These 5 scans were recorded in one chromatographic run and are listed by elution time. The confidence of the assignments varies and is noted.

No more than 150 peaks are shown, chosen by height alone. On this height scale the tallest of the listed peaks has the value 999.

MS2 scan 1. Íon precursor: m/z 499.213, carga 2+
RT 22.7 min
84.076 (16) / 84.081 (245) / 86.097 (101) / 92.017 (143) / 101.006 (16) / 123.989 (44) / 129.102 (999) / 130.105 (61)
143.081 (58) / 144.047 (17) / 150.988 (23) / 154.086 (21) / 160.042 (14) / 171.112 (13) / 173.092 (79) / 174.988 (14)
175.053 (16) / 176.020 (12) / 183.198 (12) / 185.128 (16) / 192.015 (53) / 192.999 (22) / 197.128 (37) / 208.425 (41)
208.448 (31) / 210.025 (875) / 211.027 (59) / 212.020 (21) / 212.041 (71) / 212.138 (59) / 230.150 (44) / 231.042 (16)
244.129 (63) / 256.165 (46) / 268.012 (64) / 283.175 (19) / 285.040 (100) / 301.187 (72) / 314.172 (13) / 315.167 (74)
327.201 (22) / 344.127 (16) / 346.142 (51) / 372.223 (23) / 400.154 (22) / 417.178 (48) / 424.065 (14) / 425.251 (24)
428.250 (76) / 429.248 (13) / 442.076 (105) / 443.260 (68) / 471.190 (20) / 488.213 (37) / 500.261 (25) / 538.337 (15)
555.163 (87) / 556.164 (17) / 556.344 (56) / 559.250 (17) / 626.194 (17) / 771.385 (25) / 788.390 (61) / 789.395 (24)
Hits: no confident match

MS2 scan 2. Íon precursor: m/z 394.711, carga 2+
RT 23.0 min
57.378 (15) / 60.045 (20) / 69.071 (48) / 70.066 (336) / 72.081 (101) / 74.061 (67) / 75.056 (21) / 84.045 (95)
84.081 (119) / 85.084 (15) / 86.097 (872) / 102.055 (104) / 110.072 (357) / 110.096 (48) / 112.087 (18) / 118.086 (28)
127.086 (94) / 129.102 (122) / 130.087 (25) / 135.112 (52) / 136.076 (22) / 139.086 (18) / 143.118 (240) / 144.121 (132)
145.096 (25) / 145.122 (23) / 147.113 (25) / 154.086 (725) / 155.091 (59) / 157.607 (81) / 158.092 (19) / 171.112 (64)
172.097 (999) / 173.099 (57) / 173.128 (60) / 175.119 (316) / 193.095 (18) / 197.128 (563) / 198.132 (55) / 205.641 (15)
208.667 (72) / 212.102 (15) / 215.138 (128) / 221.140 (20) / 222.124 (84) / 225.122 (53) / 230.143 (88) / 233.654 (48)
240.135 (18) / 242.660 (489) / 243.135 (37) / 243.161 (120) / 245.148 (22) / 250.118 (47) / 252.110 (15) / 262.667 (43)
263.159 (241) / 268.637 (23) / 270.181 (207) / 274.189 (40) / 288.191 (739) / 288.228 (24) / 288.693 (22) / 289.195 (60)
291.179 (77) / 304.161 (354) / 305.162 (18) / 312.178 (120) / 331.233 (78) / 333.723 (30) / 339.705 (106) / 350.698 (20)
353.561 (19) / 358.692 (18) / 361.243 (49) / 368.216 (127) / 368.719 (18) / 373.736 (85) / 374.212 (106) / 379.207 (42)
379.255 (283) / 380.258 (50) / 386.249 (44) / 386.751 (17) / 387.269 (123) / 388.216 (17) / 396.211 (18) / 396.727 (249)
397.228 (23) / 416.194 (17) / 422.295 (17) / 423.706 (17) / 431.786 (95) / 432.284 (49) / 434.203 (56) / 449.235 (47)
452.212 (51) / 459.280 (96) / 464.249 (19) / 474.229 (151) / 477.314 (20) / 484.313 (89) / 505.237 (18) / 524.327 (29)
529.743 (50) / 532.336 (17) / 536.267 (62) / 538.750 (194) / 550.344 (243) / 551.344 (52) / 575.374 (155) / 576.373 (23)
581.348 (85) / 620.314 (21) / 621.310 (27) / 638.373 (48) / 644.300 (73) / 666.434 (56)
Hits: no confident match

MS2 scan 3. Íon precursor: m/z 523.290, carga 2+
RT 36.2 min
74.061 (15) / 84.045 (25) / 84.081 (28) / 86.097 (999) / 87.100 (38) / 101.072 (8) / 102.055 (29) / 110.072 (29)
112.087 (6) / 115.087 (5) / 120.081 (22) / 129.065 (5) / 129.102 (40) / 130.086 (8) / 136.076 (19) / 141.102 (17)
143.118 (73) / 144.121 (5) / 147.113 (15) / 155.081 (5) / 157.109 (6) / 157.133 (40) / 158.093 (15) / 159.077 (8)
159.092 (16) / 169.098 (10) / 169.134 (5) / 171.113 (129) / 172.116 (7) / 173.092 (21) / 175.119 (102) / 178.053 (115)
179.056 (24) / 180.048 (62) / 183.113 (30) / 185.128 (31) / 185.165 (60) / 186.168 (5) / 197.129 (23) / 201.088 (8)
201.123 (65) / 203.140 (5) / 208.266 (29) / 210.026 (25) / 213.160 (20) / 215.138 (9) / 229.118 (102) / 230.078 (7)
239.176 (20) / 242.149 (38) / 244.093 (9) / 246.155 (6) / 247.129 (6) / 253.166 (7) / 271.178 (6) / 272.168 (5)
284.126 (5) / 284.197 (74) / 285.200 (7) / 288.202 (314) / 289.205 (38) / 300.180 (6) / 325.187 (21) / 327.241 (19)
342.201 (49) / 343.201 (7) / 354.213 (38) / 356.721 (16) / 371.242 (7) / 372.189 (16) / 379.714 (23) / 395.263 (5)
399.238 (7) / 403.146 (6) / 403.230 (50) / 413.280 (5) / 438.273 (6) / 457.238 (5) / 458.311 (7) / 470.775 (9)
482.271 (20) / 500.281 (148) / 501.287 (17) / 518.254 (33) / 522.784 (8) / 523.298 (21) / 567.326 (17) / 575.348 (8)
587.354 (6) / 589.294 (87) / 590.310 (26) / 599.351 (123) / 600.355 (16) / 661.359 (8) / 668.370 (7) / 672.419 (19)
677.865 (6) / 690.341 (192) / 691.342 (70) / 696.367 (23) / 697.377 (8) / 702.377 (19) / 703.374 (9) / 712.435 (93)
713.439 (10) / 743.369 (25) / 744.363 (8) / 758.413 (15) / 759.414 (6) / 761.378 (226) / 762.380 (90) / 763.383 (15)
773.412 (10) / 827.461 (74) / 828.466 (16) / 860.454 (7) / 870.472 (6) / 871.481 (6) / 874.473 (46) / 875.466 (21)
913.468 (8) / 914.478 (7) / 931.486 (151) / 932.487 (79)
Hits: not identified
A peptide near this m/z would explain some peaks: IGLATADDIR, 2+, precursor 522.79. Ions: b2+ at 171.11 | y1+ at 175.12 | b3+ at 284.20 | y2+ at 288.20 | y3+ at 403.23 | y4+ at 518.25 | y5+ at 589.29 | y6+ at 690.34 | y7+ at 761.38 | y9+ at 931.49

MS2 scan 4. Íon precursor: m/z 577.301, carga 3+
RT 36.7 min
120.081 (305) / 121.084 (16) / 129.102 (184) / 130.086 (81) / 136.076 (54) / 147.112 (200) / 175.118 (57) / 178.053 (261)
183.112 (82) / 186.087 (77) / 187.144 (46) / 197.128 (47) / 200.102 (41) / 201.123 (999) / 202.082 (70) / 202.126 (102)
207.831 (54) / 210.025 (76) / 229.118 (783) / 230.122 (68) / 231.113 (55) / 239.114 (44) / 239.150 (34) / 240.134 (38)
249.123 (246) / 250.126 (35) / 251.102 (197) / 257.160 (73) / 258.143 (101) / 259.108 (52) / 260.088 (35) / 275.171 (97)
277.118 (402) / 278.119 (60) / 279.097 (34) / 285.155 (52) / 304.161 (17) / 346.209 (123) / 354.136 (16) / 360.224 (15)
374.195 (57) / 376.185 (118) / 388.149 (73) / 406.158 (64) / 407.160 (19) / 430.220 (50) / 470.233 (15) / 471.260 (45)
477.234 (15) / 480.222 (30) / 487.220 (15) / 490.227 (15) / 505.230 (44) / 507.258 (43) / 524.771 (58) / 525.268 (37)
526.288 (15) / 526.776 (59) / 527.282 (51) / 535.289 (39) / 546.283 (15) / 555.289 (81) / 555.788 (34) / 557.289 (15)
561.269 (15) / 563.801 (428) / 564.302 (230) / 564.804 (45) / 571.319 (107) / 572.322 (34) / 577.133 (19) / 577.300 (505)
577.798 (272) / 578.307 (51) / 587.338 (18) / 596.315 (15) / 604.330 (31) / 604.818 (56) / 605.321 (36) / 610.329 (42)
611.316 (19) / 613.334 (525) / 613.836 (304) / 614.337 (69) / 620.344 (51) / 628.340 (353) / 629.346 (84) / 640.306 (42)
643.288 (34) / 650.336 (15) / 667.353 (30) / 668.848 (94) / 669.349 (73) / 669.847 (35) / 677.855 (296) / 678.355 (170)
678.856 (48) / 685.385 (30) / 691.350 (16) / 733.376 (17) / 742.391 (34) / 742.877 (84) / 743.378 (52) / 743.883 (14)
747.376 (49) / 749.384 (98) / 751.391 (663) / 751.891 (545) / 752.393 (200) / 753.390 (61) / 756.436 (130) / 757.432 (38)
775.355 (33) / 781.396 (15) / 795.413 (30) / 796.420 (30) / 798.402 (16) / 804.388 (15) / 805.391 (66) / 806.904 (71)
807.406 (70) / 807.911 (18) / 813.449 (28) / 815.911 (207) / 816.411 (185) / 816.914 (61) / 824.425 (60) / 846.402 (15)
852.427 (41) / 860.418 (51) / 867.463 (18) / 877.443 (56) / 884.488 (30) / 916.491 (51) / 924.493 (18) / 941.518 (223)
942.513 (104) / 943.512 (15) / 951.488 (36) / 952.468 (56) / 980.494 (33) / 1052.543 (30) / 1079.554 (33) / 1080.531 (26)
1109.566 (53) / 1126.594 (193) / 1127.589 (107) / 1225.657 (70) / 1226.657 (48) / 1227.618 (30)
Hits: unassigned

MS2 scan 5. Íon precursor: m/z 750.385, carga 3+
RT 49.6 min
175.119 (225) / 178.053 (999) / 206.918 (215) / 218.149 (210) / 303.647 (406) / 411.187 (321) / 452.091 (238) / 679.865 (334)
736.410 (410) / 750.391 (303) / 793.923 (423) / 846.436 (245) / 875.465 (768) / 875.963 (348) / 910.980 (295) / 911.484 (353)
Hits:
1) EADLAYDLGPASARPYLDLAK, probability 90%
Fragment annotation: y2+ at 218.15 | b4-H2O+ at 411.19 | y13++ at 679.87 | y14++ at 736.41 | y15++ at 793.92 | y16++ at 875.47 | y16++ 13C at 875.96 | y17++ at 910.98 | y17++ 13C at 911.48

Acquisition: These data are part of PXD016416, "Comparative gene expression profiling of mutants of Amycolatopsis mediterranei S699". Species sampled: Amycolatopsis mediterranei S699. Conditions of this sample: material: cells. The peptides come from proteins digested with trypsin. The mass spectrometer used for acquisition was Q Exactive.